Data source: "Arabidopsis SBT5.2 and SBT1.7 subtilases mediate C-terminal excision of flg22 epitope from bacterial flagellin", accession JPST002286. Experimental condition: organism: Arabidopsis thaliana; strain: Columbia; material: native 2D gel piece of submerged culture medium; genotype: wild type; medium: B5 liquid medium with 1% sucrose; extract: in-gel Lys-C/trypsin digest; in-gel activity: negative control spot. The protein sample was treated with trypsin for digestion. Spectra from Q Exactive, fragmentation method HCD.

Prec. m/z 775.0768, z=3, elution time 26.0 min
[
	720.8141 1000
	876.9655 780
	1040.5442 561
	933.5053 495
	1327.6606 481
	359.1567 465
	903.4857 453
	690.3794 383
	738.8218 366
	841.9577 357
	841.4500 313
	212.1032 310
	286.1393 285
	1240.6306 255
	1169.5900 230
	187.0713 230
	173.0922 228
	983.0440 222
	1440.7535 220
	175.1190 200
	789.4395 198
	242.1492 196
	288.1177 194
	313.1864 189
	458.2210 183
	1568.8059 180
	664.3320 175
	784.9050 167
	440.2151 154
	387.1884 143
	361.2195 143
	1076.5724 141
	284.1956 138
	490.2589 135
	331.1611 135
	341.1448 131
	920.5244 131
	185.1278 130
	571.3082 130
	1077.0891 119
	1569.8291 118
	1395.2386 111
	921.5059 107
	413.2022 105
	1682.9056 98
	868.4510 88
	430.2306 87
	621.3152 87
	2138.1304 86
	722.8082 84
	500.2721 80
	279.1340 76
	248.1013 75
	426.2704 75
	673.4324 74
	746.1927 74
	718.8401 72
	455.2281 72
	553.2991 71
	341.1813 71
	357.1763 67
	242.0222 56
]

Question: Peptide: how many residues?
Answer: Its length is 22 residues.

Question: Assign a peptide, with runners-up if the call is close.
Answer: ATGEVIALQLSAEHNVSIESVR, firm, 99%

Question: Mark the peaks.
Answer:
173.0922: b2
175.1190: y1
185.1278: int. IA
187.0713: int. GE
212.1032: b3-H2O
242.1492: int. LQ
284.1956: int. VIA
286.1393: int. GEV
288.1177: int. TGE
313.1864: int. ALQ
331.1611: a4
341.1448: b4-H2O
359.1567: b4
361.2195: y3
387.1884: int. TGEV
426.2704: int. IALQ
430.2306: a5
440.2151: b5-H2O
458.2210: b5
490.2589: y4
553.2991: b6-H2O
571.3082: b6
664.3320: y12++
690.3794: y6
784.9050: y14++
789.4395: y7
841.4500: y15++
841.9577: y15++ 13C
868.4510: y16-NH3++
876.9655: y16++
903.4857: y8
933.5053: y17++
983.0440: y18++
1040.5442: y9
1169.5900: y10
1240.6306: y11
1327.6606: y12
1440.7535: y13
1568.8059: y14

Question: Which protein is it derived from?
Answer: Probable protein phosphatase 2C 46 (PP2C46, Q9SD12, Arabidopsis thaliana), residues 178 to 199; the same sequence is also encoded elsewhere (other genes: 4).

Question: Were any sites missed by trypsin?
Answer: No missed cleavages.

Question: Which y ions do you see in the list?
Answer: y1, y3, y4, y6, y7, y8, y9, y10, y11, y12, y13, y14, y15, y16, y17 and y18.

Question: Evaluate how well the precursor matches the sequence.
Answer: From the calculated m/z, 775.0799, an error of -4.0 ppm follows.